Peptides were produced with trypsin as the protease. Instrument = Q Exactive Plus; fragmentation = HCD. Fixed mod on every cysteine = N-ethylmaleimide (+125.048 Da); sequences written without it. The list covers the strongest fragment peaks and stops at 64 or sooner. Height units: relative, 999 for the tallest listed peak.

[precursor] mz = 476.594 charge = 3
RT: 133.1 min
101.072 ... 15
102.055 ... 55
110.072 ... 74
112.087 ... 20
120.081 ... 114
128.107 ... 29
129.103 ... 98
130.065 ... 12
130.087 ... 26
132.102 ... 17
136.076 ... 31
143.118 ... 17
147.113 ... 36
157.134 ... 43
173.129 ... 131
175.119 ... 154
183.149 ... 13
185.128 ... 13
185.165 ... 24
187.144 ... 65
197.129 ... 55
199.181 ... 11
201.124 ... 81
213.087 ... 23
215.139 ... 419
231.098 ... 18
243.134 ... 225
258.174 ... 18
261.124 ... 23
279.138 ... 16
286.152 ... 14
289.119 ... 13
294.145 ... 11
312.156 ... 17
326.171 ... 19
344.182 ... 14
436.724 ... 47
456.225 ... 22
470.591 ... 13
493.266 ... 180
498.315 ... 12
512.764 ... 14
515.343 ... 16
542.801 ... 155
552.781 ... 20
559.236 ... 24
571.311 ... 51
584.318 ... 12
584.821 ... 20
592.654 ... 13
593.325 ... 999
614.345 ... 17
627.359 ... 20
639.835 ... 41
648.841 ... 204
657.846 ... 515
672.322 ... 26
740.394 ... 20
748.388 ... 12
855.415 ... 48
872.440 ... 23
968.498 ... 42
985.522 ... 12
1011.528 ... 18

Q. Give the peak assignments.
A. 175.119 -> y1 | 515.343 -> y4 | 258.174 -> y4++ | 872.440 -> y6 | 436.724 -> y6++ | 985.522 -> y7 | 493.266 -> y7++ | 542.801 -> y8++ | 593.325 -> y9++ | 657.846 -> y10++ | 243.134 -> b2 | 344.182 -> b3 | 498.315 -> y4-NH3 | 627.359 -> y5-NH3 | 855.415 -> y6-NH3 | 968.498 -> y7-NH3 | 584.318 -> y9-H2O++ | 648.841 -> y10-H2O++ | 326.171 -> b3-H2O | 215.139 -> a2 | 470.591 -> prec-H2O+++ | 157.134 -> int. AI-CO | 173.129 -> int. TV-CO | 185.128 -> int. AI | 201.124 -> int. TV | 213.087 -> int. ET-H2O | 231.098 -> int. ET | 102.055 -> imm(E) | 112.087 -> imm(R-NH3)

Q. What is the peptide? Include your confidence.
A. {"IETVLCEAIRR": "secure"}

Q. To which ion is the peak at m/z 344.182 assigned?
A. What appears at m/z 344.182 is b3, namely the first 3 residues (IET), charge 1+.

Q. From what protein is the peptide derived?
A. Cytoplasmic FMR1-interacting protein (Cyfip, Q9VF87), residues 463 to 473 (other genes whose proteins hold it: 1).